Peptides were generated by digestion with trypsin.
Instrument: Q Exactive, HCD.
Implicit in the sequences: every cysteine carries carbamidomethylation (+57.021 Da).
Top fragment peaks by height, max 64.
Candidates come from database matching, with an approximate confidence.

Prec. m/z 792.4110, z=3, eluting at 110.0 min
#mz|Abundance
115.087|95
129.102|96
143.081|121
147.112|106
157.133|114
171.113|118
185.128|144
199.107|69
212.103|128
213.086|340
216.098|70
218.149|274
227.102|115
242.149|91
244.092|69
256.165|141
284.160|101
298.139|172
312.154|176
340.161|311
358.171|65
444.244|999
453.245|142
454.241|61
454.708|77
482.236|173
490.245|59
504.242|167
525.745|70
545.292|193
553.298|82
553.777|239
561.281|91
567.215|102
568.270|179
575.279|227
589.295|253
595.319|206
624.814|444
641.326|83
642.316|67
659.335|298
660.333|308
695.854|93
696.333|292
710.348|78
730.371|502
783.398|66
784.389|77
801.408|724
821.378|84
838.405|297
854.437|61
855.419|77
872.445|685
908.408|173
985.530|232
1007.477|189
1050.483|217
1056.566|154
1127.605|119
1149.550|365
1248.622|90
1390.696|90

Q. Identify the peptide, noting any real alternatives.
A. AAPNQIDQPDVVAALAAANTPEAK (99%)

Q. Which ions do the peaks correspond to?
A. 115.087 a2, 129.102 y1-H2O, 143.081 b2, 147.112 y1, 157.133 int AL-CO, 171.113 int VA, 185.128 int AL, 199.107 int TP, 212.103 int PN, 213.086 int PD, 216.098 int NT, 218.149 y2, 227.102 int PE, 242.149 int QI, 244.092 int DQ, 256.165 int AAL, 298.139 int PEA, 312.154 int PDV, 340.161 int PNQ, 358.171 int AANT, 444.244 y4, 453.245 int PNQI, 454.241 a5, 482.236 b5, 545.292 y5, 553.298 int PDVVAA, 568.270 int PNQID, 595.319 b6, 641.326 y6-H2O, 659.335 y6, 696.333 int PNQIDQ, 710.348 b7, 730.371 y7, 783.398 y8-H2O, 784.389 y8-NH3, 801.408 y8, 821.378 b8-NH3, 838.405 b8, 854.437 y9-H2O, 855.419 y9-NH3, 872.445 y9, 985.530 y10, 1050.483 b10, 1056.566 y11, 1127.605 y12, 1149.550 b11, 1248.622 b12, 1390.696 b14

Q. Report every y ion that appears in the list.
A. y1, y2, y4, y5, y6, y7, y8, y9, y10, y11 and y12.

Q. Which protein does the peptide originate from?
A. Uncharacterized protein (D9Q98_007336, A0A9D4TLC4), residues 180 to 203.